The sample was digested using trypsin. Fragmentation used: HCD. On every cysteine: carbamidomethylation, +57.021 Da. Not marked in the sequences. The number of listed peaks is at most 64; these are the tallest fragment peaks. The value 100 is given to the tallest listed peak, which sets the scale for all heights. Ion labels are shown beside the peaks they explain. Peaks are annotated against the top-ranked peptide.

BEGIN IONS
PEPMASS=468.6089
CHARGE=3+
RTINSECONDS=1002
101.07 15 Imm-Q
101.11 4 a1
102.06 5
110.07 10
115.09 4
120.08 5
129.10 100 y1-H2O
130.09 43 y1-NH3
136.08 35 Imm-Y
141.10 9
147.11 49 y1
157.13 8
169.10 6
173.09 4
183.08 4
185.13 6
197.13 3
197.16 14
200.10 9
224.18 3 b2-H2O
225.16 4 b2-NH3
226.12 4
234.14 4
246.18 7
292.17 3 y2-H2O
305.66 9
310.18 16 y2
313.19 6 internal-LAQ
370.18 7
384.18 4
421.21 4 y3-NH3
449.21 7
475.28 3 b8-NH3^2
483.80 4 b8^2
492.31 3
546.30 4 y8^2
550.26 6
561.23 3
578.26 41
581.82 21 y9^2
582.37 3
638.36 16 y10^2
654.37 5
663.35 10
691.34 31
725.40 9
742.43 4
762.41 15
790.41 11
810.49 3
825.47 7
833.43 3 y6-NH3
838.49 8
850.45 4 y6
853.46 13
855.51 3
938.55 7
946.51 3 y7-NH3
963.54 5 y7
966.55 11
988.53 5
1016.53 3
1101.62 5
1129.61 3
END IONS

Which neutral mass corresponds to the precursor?
The neutral mass is 1402.805 Da, from (m/z − 1.00728) × 3.

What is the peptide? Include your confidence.
KLAQIRQQQYK (0.99)
Likely also present: RYEEIVK (2+, m/z 468.76): 246.18 = y2, 449.21 = b3, 578.26 = b4, 691.34 = b5, 790.41 = b6